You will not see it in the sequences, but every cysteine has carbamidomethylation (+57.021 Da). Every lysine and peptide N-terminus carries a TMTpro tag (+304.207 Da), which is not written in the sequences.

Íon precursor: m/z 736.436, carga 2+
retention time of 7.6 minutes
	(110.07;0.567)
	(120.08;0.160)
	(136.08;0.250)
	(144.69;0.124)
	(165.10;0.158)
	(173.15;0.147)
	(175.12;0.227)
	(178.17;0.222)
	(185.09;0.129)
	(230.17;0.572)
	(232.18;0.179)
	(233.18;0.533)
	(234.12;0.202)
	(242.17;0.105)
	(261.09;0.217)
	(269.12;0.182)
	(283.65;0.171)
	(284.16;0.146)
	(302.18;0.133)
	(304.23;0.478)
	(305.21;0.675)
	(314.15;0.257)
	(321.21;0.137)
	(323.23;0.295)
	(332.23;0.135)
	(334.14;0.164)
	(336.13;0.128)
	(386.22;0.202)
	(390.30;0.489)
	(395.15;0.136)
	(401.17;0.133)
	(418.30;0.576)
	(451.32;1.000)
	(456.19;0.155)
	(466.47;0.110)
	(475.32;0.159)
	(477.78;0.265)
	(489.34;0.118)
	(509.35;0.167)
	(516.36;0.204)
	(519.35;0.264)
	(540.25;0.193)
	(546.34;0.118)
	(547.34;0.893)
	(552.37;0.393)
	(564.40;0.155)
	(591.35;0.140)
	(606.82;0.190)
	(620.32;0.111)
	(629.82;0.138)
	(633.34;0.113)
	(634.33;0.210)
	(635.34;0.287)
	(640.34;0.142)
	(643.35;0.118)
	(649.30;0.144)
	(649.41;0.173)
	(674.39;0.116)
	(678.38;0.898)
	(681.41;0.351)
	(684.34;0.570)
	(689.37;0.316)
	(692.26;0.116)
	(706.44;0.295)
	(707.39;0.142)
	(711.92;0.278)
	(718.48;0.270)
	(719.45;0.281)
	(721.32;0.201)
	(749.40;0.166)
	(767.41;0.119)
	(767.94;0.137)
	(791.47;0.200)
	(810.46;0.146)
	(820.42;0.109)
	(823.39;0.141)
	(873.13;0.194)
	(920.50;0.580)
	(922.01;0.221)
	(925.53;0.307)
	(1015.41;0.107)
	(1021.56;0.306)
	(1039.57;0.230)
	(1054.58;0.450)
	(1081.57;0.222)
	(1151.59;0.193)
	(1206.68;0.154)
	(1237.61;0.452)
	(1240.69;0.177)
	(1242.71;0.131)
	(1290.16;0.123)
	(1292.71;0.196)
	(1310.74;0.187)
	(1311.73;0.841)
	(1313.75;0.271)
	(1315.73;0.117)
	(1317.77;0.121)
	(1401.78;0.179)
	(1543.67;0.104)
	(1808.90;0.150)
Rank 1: LEMIETK (very likely)
Calculated monoisotopic mass: 1470.8613 Da | Share of listed intensity explained: 29% | Residues whose order the peaks leave open: none
Peak identities:
m/z 305.21: cleaved tag
m/z 390.30: a1
m/z 418.30: b1
m/z 451.32: y1
m/z 519.35: a2
m/z 547.34: b2
m/z 552.37: y2
m/z 678.38: b3
m/z 681.41: y3
m/z 791.47: b4
m/z 920.50: b5
m/z 925.53: y5
m/z 1021.56: b6
m/z 1054.58: y6

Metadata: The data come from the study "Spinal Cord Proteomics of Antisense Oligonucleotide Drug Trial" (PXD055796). This one is from Homo sapiens. Experimental condition: run type: fraction series; material: spinal cord tissue; extract: high-pH reversed-phase peptide fraction; fraction: 86. Proteins were subjected to digestion with trypsin. MS instrument: Orbitrap Astral | fragmentation: HCD.